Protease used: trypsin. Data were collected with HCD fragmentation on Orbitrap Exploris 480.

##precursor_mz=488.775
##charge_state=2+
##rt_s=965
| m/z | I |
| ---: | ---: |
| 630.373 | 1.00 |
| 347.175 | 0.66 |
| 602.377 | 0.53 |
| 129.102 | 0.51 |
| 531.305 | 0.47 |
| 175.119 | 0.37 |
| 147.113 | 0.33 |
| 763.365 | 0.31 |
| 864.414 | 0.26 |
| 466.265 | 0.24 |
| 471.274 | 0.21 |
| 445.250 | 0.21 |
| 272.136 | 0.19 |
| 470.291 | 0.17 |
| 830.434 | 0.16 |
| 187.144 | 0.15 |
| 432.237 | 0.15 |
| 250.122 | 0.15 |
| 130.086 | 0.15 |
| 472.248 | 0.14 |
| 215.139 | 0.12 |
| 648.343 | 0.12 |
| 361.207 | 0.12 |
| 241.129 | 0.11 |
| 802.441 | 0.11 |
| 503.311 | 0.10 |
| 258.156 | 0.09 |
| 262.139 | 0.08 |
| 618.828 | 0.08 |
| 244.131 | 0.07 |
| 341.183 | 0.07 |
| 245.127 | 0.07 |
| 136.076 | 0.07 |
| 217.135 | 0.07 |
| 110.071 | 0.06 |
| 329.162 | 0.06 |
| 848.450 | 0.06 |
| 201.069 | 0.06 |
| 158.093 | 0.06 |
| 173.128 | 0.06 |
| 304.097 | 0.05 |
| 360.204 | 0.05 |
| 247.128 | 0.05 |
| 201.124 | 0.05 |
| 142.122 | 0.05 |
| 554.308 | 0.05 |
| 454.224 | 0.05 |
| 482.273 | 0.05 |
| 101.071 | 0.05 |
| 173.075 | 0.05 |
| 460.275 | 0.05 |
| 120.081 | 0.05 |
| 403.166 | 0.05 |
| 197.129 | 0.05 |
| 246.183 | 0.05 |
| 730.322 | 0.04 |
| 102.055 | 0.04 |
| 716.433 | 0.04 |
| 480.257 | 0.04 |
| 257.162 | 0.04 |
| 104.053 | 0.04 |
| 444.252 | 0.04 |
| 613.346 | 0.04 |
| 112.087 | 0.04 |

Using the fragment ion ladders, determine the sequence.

Taking the precursor at m/z 488.775 with its charge of 2+, we get a neutral mass of 975.535 Da.

y ladder, read from the C-terminal end, beginning with water plus a proton (19.018):
y1 147.113: +128.095 = K
y2 250.122: +103.009 = C
y3 347.175: +97.053 = P
Intact peptide (MH+) less the final y ion: 629.37 = residues not identified by this step

For the b series, read from the N-terminus and start from a proton (1.007):
b(n) 432.237: +431.230 = residues not identified by this step
b(n) 531.305: +99.068 = V
b(n) 630.373: +99.068 = V
b(n) 830.434: +200.061 = a gap that may be A + E, or C + P (this step gives no order)
Remainder from the last b ion to MH+ minus water: 128.10 = K

These steps get as far as (431.230 Da)VVPCK, leaving the gaps open.

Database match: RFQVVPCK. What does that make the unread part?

- RFQ: calculated 431.228, observed 431.230
Peptide mass: 975.532 Da (calculated).

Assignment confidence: 0.99
Assignments: b_5 (630.373), y_3 (347.175), a_5 (602.377), y_1-H2O (129.102), b_4 (531.305), y_1 (147.113), b_7 (830.434), b_3 (432.237), y_2 (250.122), y_1-NH3 (130.086), a_7 (802.441), a_4 (503.311), y_3-H2O (329.162), immonium Q (101.071), immonium F (120.081), p-NH3^2 (480.257), b_5-NH3 (613.346), immonium R-NH3 (112.087)
Probable second peptide in the scan: LTDGMVVDK (2+, m/z 489.25): b_2 (215.139), y_2 (262.139), y_3 (361.207), y_4 (460.275), y_6 (648.343), y_7 (763.365), y_8 (864.414)